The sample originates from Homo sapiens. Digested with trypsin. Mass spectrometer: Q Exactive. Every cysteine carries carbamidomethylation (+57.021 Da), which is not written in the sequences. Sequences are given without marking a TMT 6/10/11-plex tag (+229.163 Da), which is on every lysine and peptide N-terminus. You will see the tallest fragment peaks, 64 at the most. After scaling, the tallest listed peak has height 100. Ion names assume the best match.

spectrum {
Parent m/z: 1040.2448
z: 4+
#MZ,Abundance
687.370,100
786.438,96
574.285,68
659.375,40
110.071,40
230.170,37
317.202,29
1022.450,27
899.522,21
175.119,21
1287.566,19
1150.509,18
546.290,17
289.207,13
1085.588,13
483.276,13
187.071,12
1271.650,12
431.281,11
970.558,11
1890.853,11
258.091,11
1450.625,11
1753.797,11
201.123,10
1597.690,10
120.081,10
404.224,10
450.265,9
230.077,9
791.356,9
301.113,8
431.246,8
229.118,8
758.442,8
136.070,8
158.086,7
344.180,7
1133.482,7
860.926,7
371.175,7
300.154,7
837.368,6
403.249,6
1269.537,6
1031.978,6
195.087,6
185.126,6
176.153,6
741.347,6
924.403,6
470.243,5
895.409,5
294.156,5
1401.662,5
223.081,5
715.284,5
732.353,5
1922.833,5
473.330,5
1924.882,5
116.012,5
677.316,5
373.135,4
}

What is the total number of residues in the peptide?
It has 35 residues.

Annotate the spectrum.
m/z 175.119: y1
m/z 404.224: y4
m/z 837.368: y7
m/z 1022.450: y9
m/z 1150.509: y10
m/z 1287.566: y11
m/z 1450.625: y12
m/z 1597.690: y13
m/z 1753.797: y15
m/z 1890.853: y16
m/z 317.202: b1
m/z 574.285: b3
m/z 687.370: b4
m/z 786.438: b5
m/z 899.522: b6
m/z 970.558: b7
m/z 1085.588: b8
m/z 1271.650: b10
m/z 1133.482: y10-NH3
m/z 289.207: a1
m/z 546.290: a3
m/z 659.375: a4
m/z 758.442: a5
m/z 187.071: int. AD
m/z 195.087: int. HG
m/z 201.123: int. DL-CO
m/z 229.118: int. DL
m/z 230.077: int. DN
m/z 258.091: int. PC
m/z 294.156: int. HGV
m/z 300.154: int. LAD
m/z 301.113: int. DNA
m/z 371.175: int. PCI
m/z 373.135: int. ADAD
m/z 470.243: int. PCIV
m/z 110.071: imm(H)
m/z 120.081: imm(F)
m/z 230.170: intact tag

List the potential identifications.
SPCIVLADADLDNAVEFAHHGVFYHQGQCCIAASR
Estimated confidence: 99%
Also possible: nothing close

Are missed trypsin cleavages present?
Zero.

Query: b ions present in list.
b1, b3, b4, b5, b6, b7, b8 and b10.

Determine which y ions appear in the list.
y1, y4, y7, y9, y10, y11, y12, y13, y15 and y16.